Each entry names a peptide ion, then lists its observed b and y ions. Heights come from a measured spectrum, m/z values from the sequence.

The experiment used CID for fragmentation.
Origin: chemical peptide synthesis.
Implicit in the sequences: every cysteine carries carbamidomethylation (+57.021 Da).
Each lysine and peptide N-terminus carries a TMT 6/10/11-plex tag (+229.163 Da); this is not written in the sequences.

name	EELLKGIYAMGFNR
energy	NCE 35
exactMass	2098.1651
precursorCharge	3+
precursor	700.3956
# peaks
productMz=359.213, RelativeIntensity=9, label=b1
productMz=486.242, RelativeIntensity=1, label=y8++
productMz=488.255, RelativeIntensity=20, label=b2
productMz=493.252, RelativeIntensity=8, label=y4
productMz=536.344, RelativeIntensity=28, label=b5++
productMz=564.855, RelativeIntensity=35, label=b6++
productMz=601.339, RelativeIntensity=15, label=b3
productMz=621.397, RelativeIntensity=56, label=b7++
productMz=624.292, RelativeIntensity=10, label=y5
productMz=693.382, RelativeIntensity=5, label=y10++
productMz=702.929, RelativeIntensity=15, label=b8++
productMz=714.424, RelativeIntensity=11, label=b4
productMz=738.447, RelativeIntensity=53, label=b9++
productMz=749.924, RelativeIntensity=15, label=y11++
productMz=803.968, RelativeIntensity=24, label=b10++
productMz=806.466, RelativeIntensity=31, label=y12++
productMz=832.478, RelativeIntensity=37, label=b11++
productMz=858.393, RelativeIntensity=29, label=y7
productMz=870.987, RelativeIntensity=28, label=y13++
productMz=906.013, RelativeIntensity=13, label=b12++
productMz=963.034, RelativeIntensity=31, label=b13++
productMz=971.477, RelativeIntensity=100, label=y8
productMz=1028.498, RelativeIntensity=19, label=y9
productMz=1071.681, RelativeIntensity=1, label=b5
productMz=1241.787, RelativeIntensity=3, label=b7
productMz=1385.756, RelativeIntensity=1, label=y10
$$$$

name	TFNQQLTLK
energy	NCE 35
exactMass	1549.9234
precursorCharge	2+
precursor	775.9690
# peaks
productMz=331.218, RelativeIntensity=31, label=b1
productMz=376.276, RelativeIntensity=99, label=y1
productMz=478.286, RelativeIntensity=28, label=b2
productMz=489.360, RelativeIntensity=56, label=y2
productMz=590.407, RelativeIntensity=100, label=y3
productMz=592.329, RelativeIntensity=46, label=b3
productMz=703.492, RelativeIntensity=84, label=y4
productMz=720.388, RelativeIntensity=53, label=b4
productMz=831.550, RelativeIntensity=54, label=y5
productMz=848.446, RelativeIntensity=84, label=b5
productMz=959.609, RelativeIntensity=32, label=y6
productMz=961.530, RelativeIntensity=71, label=b6
productMz=1062.578, RelativeIntensity=57, label=b7
productMz=1073.652, RelativeIntensity=50, label=y7
productMz=1175.662, RelativeIntensity=41, label=b8
productMz=1220.720, RelativeIntensity=48, label=y8
$$$$

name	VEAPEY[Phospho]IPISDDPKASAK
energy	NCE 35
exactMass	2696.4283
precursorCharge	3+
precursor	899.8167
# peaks
productMz=329.239, RelativeIntensity=2, label=b1
productMz=376.276, RelativeIntensity=2, label=y1
productMz=447.313, RelativeIntensity=1, label=y2
productMz=458.281, RelativeIntensity=6, label=b2
productMz=481.824, RelativeIntensity=1, label=y5++
productMz=529.318, RelativeIntensity=15, label=b3
productMz=530.350, RelativeIntensity=100, label=y6++
productMz=534.345, RelativeIntensity=2, label=y3
productMz=587.863, RelativeIntensity=16, label=y7++
productMz=605.382, RelativeIntensity=3, label=y4
productMz=645.377, RelativeIntensity=2, label=y8++
productMz=688.893, RelativeIntensity=11, label=y9++
productMz=755.414, RelativeIntensity=2, label=b5
productMz=793.961, RelativeIntensity=9, label=y11++
productMz=850.503, RelativeIntensity=5, label=y12++
productMz=972.018, RelativeIntensity=1, label=y13++
productMz=998.443, RelativeIntensity=2, label=b6
productMz=1036.540, RelativeIntensity=4, label=y14++
productMz=1059.693, RelativeIntensity=5, label=y6
productMz=1082.553, RelativeIntensity=2, label=b15++
productMz=1085.066, RelativeIntensity=10, label=y15++
productMz=1111.527, RelativeIntensity=9, label=b7
productMz=1120.584, RelativeIntensity=5, label=y16++
productMz=1174.720, RelativeIntensity=1, label=y7
productMz=1321.664, RelativeIntensity=5, label=b9
productMz=1376.779, RelativeIntensity=1, label=y9
productMz=1523.723, RelativeIntensity=6, label=b11
productMz=1586.915, RelativeIntensity=1, label=y11
productMz=1638.750, RelativeIntensity=15, label=b12
$$$$

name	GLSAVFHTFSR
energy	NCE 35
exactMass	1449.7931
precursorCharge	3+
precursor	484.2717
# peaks
productMz=175.119, RelativeIntensity=5, label=y1
productMz=255.637, RelativeIntensity=1, label=y4++
productMz=262.151, RelativeIntensity=3, label=y2
productMz=287.192, RelativeIntensity=1, label=b1
productMz=324.167, RelativeIntensity=48, label=y5++
productMz=397.701, RelativeIntensity=30, label=y6++
productMz=400.276, RelativeIntensity=3, label=b2
productMz=409.219, RelativeIntensity=33, label=y3
productMz=447.235, RelativeIntensity=5, label=y7++
productMz=471.274, RelativeIntensity=42, label=b7++
productMz=487.308, RelativeIntensity=2, label=b3
productMz=510.267, RelativeIntensity=98, label=y4
productMz=521.798, RelativeIntensity=22, label=b8++
productMz=526.270, RelativeIntensity=3, label=y9++
productMz=558.345, RelativeIntensity=58, label=b4
productMz=582.812, RelativeIntensity=7, label=y10++
productMz=595.332, RelativeIntensity=4, label=b9++
productMz=638.848, RelativeIntensity=8, label=b10++
productMz=647.326, RelativeIntensity=65, label=y5
productMz=657.413, RelativeIntensity=100, label=b5
productMz=794.394, RelativeIntensity=20, label=y6
productMz=804.482, RelativeIntensity=64, label=b6
productMz=893.463, RelativeIntensity=1, label=y7
$$$$